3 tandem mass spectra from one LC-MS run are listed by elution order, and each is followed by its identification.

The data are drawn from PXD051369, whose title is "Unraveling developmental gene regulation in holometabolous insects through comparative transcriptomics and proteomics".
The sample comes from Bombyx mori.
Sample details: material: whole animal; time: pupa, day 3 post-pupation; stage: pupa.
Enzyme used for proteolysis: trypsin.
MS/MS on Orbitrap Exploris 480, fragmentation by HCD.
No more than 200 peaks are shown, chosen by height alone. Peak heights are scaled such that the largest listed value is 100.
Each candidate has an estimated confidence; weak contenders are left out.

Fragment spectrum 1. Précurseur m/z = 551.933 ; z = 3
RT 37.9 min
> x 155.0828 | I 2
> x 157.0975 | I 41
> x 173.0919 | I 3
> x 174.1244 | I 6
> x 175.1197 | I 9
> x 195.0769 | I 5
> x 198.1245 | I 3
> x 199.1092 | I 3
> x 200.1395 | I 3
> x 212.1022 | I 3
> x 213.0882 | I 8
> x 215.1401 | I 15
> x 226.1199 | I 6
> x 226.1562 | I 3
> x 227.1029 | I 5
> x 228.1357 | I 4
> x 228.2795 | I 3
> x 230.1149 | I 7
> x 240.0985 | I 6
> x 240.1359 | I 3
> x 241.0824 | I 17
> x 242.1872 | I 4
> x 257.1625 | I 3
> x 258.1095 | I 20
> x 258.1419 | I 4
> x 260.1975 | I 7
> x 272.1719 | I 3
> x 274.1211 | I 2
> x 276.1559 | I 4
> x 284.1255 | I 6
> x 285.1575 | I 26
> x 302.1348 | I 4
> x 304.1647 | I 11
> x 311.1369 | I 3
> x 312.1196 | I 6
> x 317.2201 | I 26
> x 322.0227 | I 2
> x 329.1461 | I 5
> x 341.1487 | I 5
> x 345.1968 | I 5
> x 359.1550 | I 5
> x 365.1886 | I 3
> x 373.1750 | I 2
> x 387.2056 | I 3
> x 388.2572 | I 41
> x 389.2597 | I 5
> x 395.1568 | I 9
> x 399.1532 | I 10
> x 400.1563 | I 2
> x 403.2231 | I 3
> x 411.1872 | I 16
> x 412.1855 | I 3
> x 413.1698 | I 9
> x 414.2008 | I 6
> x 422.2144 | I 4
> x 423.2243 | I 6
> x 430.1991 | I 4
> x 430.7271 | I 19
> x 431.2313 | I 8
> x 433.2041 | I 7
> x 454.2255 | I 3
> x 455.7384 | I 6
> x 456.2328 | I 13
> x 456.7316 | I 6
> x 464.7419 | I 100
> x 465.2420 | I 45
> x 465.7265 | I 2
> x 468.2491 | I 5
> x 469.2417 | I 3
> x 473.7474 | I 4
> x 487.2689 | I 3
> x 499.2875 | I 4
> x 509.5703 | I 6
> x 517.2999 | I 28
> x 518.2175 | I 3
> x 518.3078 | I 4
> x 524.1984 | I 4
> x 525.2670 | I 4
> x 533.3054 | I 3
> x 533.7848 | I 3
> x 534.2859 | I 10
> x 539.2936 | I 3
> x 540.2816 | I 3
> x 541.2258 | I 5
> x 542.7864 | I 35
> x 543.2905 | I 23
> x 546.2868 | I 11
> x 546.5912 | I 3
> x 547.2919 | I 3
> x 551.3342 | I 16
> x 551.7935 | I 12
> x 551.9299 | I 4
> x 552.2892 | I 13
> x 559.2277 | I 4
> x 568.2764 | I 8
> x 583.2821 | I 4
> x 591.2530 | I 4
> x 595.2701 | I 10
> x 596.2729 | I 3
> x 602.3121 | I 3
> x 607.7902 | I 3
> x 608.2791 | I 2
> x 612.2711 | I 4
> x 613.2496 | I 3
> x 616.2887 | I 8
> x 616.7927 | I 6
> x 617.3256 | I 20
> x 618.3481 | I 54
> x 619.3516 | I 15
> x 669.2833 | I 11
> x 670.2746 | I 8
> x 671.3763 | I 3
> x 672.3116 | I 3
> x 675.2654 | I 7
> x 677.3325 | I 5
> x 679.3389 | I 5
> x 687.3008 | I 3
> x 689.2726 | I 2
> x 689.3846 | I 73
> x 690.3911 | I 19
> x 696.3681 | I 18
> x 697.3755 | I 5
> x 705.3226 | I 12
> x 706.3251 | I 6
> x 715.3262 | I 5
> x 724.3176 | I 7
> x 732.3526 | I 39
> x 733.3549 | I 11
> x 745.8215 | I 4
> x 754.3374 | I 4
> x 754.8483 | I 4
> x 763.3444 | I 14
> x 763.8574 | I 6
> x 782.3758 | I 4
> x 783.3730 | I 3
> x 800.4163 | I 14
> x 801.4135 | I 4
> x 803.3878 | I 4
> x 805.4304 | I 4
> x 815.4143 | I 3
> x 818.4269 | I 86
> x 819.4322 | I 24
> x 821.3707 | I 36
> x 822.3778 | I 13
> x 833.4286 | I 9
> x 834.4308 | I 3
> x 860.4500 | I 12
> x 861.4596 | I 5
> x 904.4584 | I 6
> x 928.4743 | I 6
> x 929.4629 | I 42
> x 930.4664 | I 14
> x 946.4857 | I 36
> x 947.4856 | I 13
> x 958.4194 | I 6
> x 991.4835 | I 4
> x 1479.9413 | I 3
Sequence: KPQDNLHPEGDFEK (prob. 0.90)
Calculated mass: 1652.7794 Da
Neutral mass: 1652.777 Da
Interpreted peaks:
821.3707 → y7
696.3681 → b6
411.1872 → y7^2+
763.3444 → y13^2+
822.3778 → y7 iso1
595.2701 → y5
833.4286 → b7
616.2887 → b11^2+
724.3176 → y6
616.7927 → b11^2+ iso1
226.1199 → b4-H2O^2+
423.2243 → y3
958.4194 → y8
697.3755 → b6 iso1
679.3389 → b6-NH3
583.2821 → b5
258.1419 → y2-H2O
745.8215 → b13-NH3^2+
276.1559 → y2
551.9299 → precursor^3+
754.3374 → b13^2+
805.4304 → a7
754.8483 → y13-NH3^2+
834.4308 → b7 iso1
469.2417 → b4
815.4143 → b7-H2O
596.2729 → y5 iso1
226.1562 → b2
Probable co-eluting peptide: GVQEATEAGIK [z=2] - b2 157.0975, y2 260.1975, b3 285.1575, y3 317.2201, y4 388.2572, b4 414.2008, y5 517.2999, y6 618.3481, y7 689.3846, b7 715.3262, y8 818.4269, y9 946.4857

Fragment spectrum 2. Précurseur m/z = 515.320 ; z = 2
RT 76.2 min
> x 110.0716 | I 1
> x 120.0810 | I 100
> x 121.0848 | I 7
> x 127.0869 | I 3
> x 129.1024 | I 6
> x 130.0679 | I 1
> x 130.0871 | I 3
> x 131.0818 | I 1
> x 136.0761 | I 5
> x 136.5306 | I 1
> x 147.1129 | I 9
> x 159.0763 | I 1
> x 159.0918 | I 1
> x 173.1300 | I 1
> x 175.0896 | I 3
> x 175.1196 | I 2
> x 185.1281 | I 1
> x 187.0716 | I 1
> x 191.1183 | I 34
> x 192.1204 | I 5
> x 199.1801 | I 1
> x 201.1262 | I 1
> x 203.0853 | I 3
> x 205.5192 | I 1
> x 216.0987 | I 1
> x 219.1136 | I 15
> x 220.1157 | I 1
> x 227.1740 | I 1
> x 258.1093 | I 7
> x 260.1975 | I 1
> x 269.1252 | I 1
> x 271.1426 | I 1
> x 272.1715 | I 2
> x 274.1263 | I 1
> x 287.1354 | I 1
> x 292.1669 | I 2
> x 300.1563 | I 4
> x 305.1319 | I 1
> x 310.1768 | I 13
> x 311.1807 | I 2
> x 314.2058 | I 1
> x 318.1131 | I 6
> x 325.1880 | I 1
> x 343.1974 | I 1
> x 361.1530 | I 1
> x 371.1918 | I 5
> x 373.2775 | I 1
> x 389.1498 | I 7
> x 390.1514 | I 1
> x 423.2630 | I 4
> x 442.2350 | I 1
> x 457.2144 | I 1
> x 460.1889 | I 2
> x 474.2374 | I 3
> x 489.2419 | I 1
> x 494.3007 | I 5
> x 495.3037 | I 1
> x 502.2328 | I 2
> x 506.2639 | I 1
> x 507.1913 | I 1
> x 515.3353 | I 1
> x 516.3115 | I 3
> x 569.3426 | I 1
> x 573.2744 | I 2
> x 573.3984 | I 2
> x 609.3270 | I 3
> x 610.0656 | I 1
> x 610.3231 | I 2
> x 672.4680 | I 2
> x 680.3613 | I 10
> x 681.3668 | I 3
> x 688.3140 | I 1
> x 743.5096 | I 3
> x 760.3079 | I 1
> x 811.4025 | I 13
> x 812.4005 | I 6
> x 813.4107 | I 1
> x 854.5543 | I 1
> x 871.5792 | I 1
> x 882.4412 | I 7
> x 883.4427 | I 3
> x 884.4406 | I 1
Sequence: ASQAVSLLLK (prob. 0.90)
Calculated mass: 1028.6230 Da
Neutral mass: 1028.625 Da
Interpreted peaks:
147.1129 → y1
129.1024 → y1-H2O
130.0871 → y1-NH3
743.5096 → y7
573.3984 → y5
672.4680 → y6
131.0818 → a2
260.1975 → y2
159.0763 → b2
269.1252 → b3-H2O
373.2775 → y3
287.1354 → b3
Probable co-eluting peptide: FAMADALYK [z=2] - b2 219.1136, y2 310.1768, y3 423.2630, y4 494.3007, y5 609.3270, y6 680.3613, y7 811.4025, y8 882.4412

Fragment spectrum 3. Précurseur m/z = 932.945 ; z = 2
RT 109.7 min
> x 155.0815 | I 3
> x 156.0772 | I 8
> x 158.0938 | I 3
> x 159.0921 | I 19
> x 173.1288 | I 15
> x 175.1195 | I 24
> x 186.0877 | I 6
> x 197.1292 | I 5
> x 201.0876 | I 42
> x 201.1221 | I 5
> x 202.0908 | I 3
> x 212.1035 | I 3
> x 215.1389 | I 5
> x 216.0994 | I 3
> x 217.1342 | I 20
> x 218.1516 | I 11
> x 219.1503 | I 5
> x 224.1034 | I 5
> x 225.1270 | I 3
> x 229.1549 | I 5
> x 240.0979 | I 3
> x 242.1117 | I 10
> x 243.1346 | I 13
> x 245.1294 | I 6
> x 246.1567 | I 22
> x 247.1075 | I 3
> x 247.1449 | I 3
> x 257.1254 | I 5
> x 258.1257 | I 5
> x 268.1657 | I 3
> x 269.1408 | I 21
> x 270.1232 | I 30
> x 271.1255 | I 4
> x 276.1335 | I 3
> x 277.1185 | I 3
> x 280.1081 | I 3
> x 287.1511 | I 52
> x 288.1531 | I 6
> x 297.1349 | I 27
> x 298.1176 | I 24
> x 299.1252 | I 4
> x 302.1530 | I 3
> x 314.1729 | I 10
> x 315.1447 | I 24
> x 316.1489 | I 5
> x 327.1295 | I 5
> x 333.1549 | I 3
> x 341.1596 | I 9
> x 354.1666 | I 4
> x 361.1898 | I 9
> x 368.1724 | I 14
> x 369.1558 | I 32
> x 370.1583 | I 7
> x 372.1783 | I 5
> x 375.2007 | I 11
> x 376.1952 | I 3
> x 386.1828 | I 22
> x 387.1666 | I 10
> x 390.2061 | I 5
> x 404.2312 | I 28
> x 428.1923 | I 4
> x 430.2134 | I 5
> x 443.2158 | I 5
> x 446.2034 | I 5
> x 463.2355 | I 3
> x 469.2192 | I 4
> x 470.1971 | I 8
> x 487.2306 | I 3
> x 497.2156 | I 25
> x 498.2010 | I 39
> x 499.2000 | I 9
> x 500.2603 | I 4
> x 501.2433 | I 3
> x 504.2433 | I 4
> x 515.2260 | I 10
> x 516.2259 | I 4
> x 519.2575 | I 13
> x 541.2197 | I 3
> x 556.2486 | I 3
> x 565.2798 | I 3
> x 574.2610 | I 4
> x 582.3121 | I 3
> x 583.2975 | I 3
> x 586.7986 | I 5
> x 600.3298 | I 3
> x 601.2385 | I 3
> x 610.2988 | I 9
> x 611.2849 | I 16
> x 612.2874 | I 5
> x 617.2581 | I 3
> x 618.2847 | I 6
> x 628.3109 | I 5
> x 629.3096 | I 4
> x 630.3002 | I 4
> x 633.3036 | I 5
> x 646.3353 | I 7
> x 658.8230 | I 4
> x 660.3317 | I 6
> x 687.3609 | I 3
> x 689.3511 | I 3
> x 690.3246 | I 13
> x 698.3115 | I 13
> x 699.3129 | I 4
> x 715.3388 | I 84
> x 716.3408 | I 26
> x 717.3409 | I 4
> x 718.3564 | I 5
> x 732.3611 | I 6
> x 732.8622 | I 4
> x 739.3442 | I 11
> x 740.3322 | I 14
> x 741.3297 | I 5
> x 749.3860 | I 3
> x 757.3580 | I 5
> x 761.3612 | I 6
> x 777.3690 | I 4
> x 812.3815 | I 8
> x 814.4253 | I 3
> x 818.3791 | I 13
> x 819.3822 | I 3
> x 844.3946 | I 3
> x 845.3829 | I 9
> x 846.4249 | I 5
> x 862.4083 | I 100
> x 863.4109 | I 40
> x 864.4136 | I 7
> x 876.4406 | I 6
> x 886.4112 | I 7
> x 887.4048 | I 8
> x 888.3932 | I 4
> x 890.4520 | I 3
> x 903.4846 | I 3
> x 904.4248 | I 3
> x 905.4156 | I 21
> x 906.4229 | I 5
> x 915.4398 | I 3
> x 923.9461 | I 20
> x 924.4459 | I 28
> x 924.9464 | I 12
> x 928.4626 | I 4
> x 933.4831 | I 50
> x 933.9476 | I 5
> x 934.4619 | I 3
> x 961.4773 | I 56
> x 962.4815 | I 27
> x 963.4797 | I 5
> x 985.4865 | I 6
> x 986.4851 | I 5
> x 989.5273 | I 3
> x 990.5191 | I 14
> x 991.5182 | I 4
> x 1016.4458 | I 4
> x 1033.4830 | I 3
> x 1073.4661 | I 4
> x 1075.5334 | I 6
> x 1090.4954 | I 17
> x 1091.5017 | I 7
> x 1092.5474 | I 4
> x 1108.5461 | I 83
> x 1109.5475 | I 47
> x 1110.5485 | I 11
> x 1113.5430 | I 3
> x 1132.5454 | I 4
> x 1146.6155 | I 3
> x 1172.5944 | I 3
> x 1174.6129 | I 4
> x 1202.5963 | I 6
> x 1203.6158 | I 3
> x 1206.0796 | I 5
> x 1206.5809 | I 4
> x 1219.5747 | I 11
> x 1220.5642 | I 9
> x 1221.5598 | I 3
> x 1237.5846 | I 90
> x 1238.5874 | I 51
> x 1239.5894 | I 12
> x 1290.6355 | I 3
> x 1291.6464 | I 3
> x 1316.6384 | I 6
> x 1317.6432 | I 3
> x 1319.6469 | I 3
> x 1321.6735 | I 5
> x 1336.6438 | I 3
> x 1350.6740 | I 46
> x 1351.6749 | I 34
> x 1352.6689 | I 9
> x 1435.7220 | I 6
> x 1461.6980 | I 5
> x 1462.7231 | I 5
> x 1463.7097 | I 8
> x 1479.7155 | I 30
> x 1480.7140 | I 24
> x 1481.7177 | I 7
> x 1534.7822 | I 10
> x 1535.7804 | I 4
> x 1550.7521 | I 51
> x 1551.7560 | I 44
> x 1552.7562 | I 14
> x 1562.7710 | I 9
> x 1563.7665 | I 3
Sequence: QWAELEFVFPNEEAR (prob. 0.99)
Calculated mass: 1863.8792 Da
Neutral mass: 1863.875 Da
Interpreted peaks:
862.4083 → y7
1237.5846 → y10
715.3388 → y6
1108.5461 → y9
961.4773 → y8
287.1511 → a2
1238.5874 → y10 iso1
1550.7521 → y13
1109.5475 → y9 iso1
1350.6740 → y11
1551.7560 → y13 iso1
201.0876 → internal AE
863.4109 → y7 iso1
498.2010 → b4-NH3
1351.6749 → y11 iso1
369.1558 → b3-NH3
1479.7155 → y12
924.4459 → precursor-H2O^2+ iso1
297.1349 → b2-H2O
962.4815 → y8 iso1
716.3408 → y6 iso1
497.2156 → b4-H2O
1480.7140 → y12 iso1
315.1447 → b2
175.1195 → y1
298.1176 → b2-NH3
386.1828 → b3
246.1567 → y2
923.9461 → precursor-H2O^2+
217.1342 → internal FP-CO
159.0921 → imm. W
611.2849 → b5-NH3
740.3322 → b6-NH3
1552.7562 → y13 iso2
368.1724 → b3-H2O
698.3115 → y6-NH3
243.1346 → internal EL
924.9464 → precursor-H2O^2+ iso2
1239.5894 → y10 iso2
375.2007 → y3
1219.5747 → y10-H2O
739.3442 → b6-H2O
1110.5485 → y9 iso2
387.1666 → internal WAE
515.2260 → b4
314.1729 → internal AEL
610.2988 → b5-H2O
1352.6689 → y11 iso2
499.2000 → b4-NH3 iso1
845.3829 → y7-NH3
370.1583 → b3-NH3 iso1
886.4112 → b7-H2O
864.4136 → y7 iso2
1481.7177 → y12 iso2
288.1531 → a2 iso1
245.1294 → internal FP
985.4865 → b8-H2O
618.2847 → y5
372.1783 → internal ELE
258.1257 → internal WA
219.1503 → internal FV-CO
963.4797 → y8 iso2
628.3109 → b5
316.1489 → b2 iso1
741.3297 → b6-NH3 iso1
390.2061 → internal LEF
757.3580 → b6
443.2158 → internal AELE
215.1389 → internal EL-CO
612.2874 → b5-NH3 iso1
1461.6980 → y12-H2O
986.4851 → b8-H2O iso1
699.3129 → y6-NH3 iso1
504.2433 → y4
629.3096 → b5 iso1
1132.5454 → b9-H2O
717.3409 → y6 iso2
516.2259 → b4 iso1
354.1666 → internal ELE-H2O
212.1035 → internal PN
202.0908 → internal AE iso1
487.2306 → a4
277.1185 → internal EF
904.4248 → b7
247.1449 → internal FV
844.3946 → y7-H2O
158.0938 → y1-NH3